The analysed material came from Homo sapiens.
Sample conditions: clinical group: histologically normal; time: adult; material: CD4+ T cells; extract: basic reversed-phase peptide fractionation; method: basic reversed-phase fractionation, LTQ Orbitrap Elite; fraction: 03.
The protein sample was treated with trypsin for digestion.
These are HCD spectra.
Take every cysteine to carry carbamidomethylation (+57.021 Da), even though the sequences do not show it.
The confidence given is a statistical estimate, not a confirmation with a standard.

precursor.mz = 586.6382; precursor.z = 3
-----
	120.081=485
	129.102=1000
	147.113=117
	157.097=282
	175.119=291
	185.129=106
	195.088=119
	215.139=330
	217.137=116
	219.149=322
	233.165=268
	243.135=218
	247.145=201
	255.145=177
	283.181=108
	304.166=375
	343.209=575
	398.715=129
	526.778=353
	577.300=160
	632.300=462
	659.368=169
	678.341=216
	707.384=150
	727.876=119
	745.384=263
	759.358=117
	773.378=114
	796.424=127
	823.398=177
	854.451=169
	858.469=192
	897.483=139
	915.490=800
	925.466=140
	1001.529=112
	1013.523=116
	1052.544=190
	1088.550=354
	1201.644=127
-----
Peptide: [Carbamyl]-IFVMATHGLLSSDAPR
ID confidence: 99%
Mods: carbamylation on the N-terminus
Molecular formula: C77H124N22O23S
Intensity explained: 68%
Taxon: Homo sapiens
Identified fragments: y1+ +R at 175.12 | y3+ +AP at 343.21 | y6+ +SSD at 632.30 | y7+ +L at 745.38 | y8+ +L at 858.47 | y9+ +G at 915.49 | y10+ +H at 1052.54 | y10++ at 526.78 | y11++ +T at 577.30 | y13++ +MA at 678.34 | y14++ +V at 727.88 | b1+ +[Carbamyl]-I at 157.10 | b2+ +F at 304.17 | b9+ at 1013.52 | y2-NH3+ at 255.15 | y9-H2O+ at 897.48 | a1+ at 129.10 | int HG at 195.09 | int FV-CO at 219.15 | int FV at 247.15 | imm F at 120.08